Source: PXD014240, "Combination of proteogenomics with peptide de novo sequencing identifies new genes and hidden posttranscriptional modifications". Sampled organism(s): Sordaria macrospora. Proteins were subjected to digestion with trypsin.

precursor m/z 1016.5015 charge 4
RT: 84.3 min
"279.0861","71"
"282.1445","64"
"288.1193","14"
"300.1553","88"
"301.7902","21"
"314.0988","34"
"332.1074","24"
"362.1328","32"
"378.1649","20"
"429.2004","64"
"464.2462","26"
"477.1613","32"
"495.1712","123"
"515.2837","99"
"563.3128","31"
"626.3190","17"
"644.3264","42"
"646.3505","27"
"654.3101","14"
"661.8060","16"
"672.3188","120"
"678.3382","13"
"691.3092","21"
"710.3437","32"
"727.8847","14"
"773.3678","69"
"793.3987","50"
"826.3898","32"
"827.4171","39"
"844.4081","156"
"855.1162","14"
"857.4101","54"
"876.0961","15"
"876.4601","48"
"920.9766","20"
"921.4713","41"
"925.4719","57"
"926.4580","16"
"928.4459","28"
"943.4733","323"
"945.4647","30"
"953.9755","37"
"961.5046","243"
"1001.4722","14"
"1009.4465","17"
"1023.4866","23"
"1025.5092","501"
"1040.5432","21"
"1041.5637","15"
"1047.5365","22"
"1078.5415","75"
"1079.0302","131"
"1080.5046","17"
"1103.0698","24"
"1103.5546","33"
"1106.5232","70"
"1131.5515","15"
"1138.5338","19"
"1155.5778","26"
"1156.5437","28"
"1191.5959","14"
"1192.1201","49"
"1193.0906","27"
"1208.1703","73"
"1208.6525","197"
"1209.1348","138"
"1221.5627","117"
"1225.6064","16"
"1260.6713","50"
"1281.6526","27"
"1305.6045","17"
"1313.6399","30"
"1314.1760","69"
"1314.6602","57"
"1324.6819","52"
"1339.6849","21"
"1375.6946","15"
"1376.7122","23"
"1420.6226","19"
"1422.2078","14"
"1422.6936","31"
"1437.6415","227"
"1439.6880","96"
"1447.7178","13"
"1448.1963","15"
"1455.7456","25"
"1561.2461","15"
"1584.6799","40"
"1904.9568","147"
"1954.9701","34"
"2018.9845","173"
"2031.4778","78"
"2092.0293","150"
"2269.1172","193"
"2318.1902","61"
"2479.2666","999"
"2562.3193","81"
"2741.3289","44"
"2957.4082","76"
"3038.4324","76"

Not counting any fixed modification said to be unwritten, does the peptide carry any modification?
Yes. To be listed: acetylation on the N-terminus and oxidation on M31.

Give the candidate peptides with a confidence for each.
[+42.0106]-GSLEKDTAVYDTDFPILHNPRPDDVSLPAFM[+15.9949]VSTTR
Certainty: confident

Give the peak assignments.
b3-H2O 282.1445
internal DTA 288.1193
b3 300.1553
internal DTD-H2O 314.0988
internal DTD 332.1074
internal VYD 378.1649
b4 429.2004
y4 464.2462
internal YDTD 495.1712
y5 563.3128
a6 644.3264
y6-CH4SO 646.3505
b6-H2O 654.3101
b12^2 661.8060
b6 672.3188
y6 710.3437
b7 773.3678
y15^2 826.3898
b8 844.4081
y7 857.4101
b9-H2O 925.4719
b9-NH3 926.4580
y8 928.4459
b9 943.4733
b17-H2O^2 945.4647
y9-CH4SO 961.5046
y18-NH3^2 1001.4722
y9 1025.5092
y19^2 1078.5415
b10 1106.5232
y21^2 1191.5959
b11 1221.5627
y11 1225.6064
b12-NH3 1305.6045
y12 1324.6819
b13-NH3 1420.6226
y13-NH3 1422.6936
b13 1437.6415
b14 1584.6799
y17 1904.9568
y18 2018.9845
y20 2269.1172
y22 2479.2666
y23-CH4SO 2562.3193
y24 2741.3289
y26 2957.4082
b27 3038.4324

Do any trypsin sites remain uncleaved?
1 found, after K5.